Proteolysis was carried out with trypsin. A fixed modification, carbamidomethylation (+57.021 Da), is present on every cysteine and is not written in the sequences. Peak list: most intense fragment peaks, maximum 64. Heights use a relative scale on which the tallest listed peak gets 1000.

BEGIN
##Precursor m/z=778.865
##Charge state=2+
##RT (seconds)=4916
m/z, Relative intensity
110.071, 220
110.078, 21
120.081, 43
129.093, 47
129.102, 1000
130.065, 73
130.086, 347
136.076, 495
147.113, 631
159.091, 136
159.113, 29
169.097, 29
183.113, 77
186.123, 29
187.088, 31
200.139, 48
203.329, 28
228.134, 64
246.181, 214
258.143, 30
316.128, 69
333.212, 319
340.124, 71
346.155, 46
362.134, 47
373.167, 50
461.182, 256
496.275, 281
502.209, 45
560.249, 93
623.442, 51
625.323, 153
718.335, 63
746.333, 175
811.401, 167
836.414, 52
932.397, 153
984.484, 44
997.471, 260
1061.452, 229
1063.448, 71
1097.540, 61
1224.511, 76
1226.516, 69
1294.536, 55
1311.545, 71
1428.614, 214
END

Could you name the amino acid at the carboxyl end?
K (lysine).

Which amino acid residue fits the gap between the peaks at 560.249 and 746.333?
Here the gap is 186.084, a match for tryptophan (W) with its residue mass of 186.079.

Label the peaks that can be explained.
mz,ion
147.113,y1
246.181,y2
333.212,y3
496.275,y4
625.323,y5
811.401,y6
997.471,y7
1428.614,y11
186.123,b2
346.155,b3
461.182,b4
560.249,b5
746.333,b6
932.397,b7
1061.452,b8
1224.511,b9
1311.545,b10
129.102,y1-H2O
130.086,y1-NH3
169.097,b2-NH3
1294.536,b10-NH3
718.335,a6
316.128,int. WE
373.167,int. WW
502.209,int. WWE
136.076,immonium Y
159.091,immonium W

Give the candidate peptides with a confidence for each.
KGCDVWWEYSVK
Confidence: confident

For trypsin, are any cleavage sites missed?
The count is 1, after K1.

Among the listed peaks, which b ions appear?
b2, b3, b4, b5, b6, b7, b8, b9 and b10.

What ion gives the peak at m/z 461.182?
Ion b4 is the peak at m/z 461.182: the first 4 residues (KGCD), charge 1+.